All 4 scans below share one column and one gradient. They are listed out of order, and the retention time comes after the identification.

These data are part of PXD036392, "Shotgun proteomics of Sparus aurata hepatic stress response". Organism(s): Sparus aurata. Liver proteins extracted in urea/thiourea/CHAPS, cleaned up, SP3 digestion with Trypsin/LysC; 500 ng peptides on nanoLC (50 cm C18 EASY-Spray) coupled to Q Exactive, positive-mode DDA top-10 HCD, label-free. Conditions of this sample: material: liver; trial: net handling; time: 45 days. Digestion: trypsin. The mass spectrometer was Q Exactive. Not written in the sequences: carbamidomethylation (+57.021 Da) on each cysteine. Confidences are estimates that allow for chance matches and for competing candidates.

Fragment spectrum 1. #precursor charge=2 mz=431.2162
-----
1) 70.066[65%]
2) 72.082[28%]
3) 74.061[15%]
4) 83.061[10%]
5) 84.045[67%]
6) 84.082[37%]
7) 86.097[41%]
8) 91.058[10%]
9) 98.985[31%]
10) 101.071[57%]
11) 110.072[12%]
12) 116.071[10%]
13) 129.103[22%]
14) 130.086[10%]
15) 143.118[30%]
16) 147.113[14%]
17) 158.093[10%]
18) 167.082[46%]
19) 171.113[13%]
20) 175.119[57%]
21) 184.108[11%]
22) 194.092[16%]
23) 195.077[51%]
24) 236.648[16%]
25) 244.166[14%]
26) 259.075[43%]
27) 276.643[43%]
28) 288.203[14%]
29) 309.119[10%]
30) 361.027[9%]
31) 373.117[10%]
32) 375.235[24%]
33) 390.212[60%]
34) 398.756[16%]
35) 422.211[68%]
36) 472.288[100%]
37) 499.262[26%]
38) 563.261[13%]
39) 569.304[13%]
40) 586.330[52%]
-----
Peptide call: QM(ox)NPSIR (confidence 99%)
Matched peaks: 70.066 immonium P, 84.045 immonium Q-17, 86.097 immonium L/I, 101.071 a1, 158.093 y1-17, 175.119 y1, 236.648 y4^2+, 259.075 b2-17, 288.203 y2, 373.117 b3-17, 375.235 y3, 422.211 prec-18^2+, 472.288 y4, 569.304 y5-17, 586.330 y5
Recorded at 19.6 min

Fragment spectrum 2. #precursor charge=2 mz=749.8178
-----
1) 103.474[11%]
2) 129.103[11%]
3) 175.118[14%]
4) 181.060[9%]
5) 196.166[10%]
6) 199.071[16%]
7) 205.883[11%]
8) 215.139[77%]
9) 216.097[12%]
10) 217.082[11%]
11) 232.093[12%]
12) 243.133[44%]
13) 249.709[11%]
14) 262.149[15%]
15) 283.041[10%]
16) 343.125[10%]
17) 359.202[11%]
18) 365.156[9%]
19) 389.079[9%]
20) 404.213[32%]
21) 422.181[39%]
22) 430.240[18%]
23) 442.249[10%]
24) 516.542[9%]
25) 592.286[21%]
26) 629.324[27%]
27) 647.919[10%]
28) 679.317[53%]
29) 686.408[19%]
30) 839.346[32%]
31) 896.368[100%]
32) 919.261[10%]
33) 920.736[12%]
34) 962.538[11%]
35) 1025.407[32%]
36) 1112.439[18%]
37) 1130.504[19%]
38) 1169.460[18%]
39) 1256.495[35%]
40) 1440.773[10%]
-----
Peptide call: LESGSEGCSGICSR (confidence 99%)
Matched peaks: 175.118 y1, 199.071 internal-ES-18, 215.139 a2, 217.082 internal-ES, 232.093 internal-SGS, 243.133 b2, 262.149 y2, 422.181 y3, 592.286 y5, 679.317 y6, 839.346 y7, 896.368 y8, 1025.407 y9, 1112.439 y10, 1169.460 y11, 1256.495 y12
Recorded at 24.2 min

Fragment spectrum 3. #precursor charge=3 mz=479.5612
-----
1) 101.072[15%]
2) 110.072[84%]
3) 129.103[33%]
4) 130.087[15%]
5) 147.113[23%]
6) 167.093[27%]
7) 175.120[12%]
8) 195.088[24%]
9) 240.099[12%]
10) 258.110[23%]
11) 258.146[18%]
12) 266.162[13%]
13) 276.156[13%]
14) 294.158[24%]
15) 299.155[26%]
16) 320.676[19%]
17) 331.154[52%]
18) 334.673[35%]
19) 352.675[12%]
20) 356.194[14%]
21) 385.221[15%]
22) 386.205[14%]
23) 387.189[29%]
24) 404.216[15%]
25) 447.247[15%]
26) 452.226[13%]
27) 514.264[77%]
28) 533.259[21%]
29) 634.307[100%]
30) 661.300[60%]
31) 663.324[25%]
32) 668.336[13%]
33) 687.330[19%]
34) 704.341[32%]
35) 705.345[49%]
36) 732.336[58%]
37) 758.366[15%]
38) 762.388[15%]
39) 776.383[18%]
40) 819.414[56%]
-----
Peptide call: IRDEM(ox)AATEQEK (confidence 99%)
Matched peaks: 101.072 immonium Q, 129.103 y1-18, 130.087 y1-17, 147.113 y1, 240.099 internal-EQ-18, 258.110 internal-EQ, 258.146 y2-18, 276.156 y2, 331.154 b5^2+, 385.221 b3, 386.205 y3-18, 387.189 y3-17, 404.216 y3, 514.264 b4, 533.259 y4, 634.307 y5, 661.300 b5, 668.336 b6-64, 687.330 y6-18, 704.341 a6, 705.345 y6, 732.336 b6, 758.366 y7-18, 776.383 y7
Further peaks fit a co-eluting peptide: HGVYNPNR (2+, m/z 478.74): 175.120 y1, 195.088 b2, 294.158 b3, 663.324 y5, 762.388 y6, 819.414 y7
Recorded at 18.7 min

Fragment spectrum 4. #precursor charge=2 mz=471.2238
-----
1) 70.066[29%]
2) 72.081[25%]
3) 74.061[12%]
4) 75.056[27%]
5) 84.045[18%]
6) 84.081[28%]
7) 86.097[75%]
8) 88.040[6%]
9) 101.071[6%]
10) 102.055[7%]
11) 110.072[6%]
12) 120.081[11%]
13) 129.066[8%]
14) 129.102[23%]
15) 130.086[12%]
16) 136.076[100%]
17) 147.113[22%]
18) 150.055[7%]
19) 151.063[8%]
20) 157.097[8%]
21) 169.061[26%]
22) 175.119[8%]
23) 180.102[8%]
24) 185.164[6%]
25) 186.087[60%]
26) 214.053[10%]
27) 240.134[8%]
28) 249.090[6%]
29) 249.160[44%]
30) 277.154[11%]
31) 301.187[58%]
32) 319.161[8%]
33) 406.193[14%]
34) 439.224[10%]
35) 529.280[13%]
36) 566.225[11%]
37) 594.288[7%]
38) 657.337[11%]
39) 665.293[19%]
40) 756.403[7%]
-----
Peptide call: YLVCSGDK (confidence 99%)
Matched peaks: 72.081 immonium V, 84.081 immonium K-17, 86.097 immonium L/I, 88.040 immonium D, 129.102 y1-18, 130.086 y1-17, 136.076 immonium Y, 147.113 y1, 249.160 a2, 277.154 b2, 319.161 y3, 406.193 y4, 566.225 y5, 665.293 y6
Recorded at 24.8 min